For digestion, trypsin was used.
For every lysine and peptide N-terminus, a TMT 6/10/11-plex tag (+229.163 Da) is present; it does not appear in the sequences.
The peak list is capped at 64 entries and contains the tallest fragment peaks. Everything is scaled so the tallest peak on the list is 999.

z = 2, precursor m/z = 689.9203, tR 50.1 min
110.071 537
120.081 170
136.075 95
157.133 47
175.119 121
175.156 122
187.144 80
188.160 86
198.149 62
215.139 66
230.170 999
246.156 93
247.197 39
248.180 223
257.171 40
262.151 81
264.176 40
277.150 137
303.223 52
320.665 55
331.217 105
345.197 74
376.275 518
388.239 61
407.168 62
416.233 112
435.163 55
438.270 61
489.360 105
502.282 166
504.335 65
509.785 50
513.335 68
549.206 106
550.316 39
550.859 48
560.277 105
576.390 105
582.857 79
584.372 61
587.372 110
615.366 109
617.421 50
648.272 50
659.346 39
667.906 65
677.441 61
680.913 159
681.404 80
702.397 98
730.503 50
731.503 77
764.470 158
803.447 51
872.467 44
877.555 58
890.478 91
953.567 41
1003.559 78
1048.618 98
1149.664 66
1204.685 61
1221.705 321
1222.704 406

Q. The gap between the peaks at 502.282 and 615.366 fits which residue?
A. The gap amounts to 113.084; the matching residue is leucine or isoleucine (L/I) at residue mass 113.084.

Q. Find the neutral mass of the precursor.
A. 1377.826 Da, found by subtracting 1.00728 from the m/z and multiplying the difference by 2.

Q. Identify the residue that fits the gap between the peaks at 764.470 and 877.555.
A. For a gap of 113.085, the match is leucine or isoleucine (L/I), with residue mass 113.084.

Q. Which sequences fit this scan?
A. TGNISTSLK (0.99)

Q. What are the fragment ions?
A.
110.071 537 unknown
120.081 170 unknown
136.075 95 unknown
157.133 47 unknown
175.119 121 unknown
175.156 122 unknown
187.144 80 unknown
188.160 86 unknown
198.149 62 unknown
215.139 66 unknown
230.170 999 whole tag
246.156 93 unknown
247.197 39 unknown
248.180 223 unknown
257.171 40 unknown
262.151 81 unknown
264.176 40 unknown
277.150 137 unknown
303.223 52 a(1)
320.665 55 unknown
331.217 105 b(1)
345.197 74 unknown
376.275 518 y(1)
388.239 61 b(2)
407.168 62 unknown
416.233 112 unknown
435.163 55 unknown
438.270 61 unknown
489.360 105 y(2)
502.282 166 b(3)
504.335 65 unknown
509.785 50 unknown
513.335 68 unknown
549.206 106 unknown
550.316 39 unknown
550.859 48 unknown
560.277 105 unknown
576.390 105 y(3)
582.857 79 unknown
584.372 61 unknown
587.372 110 a(4)
615.366 109 b(4)
617.421 50 unknown
648.272 50 unknown
659.346 39 unknown
667.906 65 unknown
677.441 61 y(4)
680.913 159 parent-H2O++
681.404 80 parent-NH3++
702.397 98 b(5)
730.503 50 unknown
731.503 77 unknown
764.470 158 y(5)
803.447 51 b(6)
872.467 44 b(7)-H2O
877.555 58 y(6)
890.478 91 b(7)
953.567 41 unknown
1003.559 78 b(8)
1048.618 98 y(8)
1149.664 66 unknown
1204.685 61 unknown
1221.705 321 unknown
1222.704 406 unknown